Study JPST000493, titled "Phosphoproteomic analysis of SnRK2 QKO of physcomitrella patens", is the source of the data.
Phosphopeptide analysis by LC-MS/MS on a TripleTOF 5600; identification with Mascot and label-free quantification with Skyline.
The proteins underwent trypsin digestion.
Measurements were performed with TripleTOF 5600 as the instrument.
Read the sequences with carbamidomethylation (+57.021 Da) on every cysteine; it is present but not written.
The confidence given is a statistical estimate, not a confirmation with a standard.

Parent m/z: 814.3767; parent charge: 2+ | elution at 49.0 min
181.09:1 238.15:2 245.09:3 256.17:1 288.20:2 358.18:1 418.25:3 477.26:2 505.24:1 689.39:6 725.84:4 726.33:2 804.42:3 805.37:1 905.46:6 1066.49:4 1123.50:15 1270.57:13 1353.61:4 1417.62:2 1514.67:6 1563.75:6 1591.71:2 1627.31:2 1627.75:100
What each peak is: -
Likeliest peptide: unassigned
Precursor neutral mass: 1626.739 Da